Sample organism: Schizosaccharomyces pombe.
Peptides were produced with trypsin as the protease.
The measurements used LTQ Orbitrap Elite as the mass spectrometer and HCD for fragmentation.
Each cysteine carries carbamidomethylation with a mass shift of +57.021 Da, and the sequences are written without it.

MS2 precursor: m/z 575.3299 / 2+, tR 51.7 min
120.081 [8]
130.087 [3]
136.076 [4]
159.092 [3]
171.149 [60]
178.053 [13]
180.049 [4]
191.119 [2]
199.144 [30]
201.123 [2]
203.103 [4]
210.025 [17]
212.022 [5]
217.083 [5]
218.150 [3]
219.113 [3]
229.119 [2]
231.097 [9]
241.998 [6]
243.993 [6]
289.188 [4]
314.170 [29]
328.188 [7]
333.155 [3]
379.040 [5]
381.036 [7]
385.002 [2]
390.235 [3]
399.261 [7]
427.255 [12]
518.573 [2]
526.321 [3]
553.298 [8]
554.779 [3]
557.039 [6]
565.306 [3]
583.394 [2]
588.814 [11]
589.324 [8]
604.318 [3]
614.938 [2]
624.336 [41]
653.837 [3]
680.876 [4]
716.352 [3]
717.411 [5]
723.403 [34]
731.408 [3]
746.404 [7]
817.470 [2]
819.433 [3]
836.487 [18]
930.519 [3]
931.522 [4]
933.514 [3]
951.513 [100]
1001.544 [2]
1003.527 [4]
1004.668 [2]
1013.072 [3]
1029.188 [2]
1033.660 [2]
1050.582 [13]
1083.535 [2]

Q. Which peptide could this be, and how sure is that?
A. VVDLVAYTAAK
Probability correct: 99%

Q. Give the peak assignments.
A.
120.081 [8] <n/a>
130.087 [3] <y1-NH3>
136.076 [4] <imm. Y>
159.092 [3] <n/a>
171.149 [60] <a2>
178.053 [13] <n/a>
180.049 [4] <n/a>
191.119 [2] <n/a>
199.144 [30] <b2>
201.123 [2] <y2-NH3>
203.103 [4] <n/a>
210.025 [17] <n/a>
212.022 [5] <n/a>
217.083 [5] <n/a>
218.150 [3] <y2>
219.113 [3] <n/a>
229.119 [2] <internal-DL>
231.097 [9] <n/a>
241.998 [6] <n/a>
243.993 [6] <n/a>
289.188 [4] <y3>
314.170 [29] <b3>
328.188 [7] <internal-VDL>
333.155 [3] <n/a>
379.040 [5] <n/a>
381.036 [7] <n/a>
385.002 [2] <n/a>
390.235 [3] <y4>
399.261 [7] <a4>
427.255 [12] <b4>
518.573 [2] <n/a>
526.321 [3] <b5>
553.298 [8] <y5>
554.779 [3] <n/a>
557.039 [6] <n/a>
565.306 [3] <n/a>
583.394 [2] <n/a>
588.814 [11] <n/a>
589.324 [8] <n/a>
604.318 [3] <n/a>
614.938 [2] <n/a>
624.336 [41] <y6>
653.837 [3] <n/a>
680.876 [4] <n/a>
716.352 [3] <n/a>
717.411 [5] <n/a>
723.403 [34] <y7>
731.408 [3] <n/a>
746.404 [7] <n/a>
817.470 [2] <n/a>
819.433 [3] <n/a>
836.487 [18] <y8>
930.519 [3] <n/a>
931.522 [4] <n/a>
933.514 [3] <n/a>
951.513 [100] <y9>
1001.544 [2] <n/a>
1003.527 [4] <n/a>
1004.668 [2] <n/a>
1013.072 [3] <n/a>
1029.188 [2] <n/a>
1033.660 [2] <n/a>
1050.582 [13] <y10>
1083.535 [2] <n/a>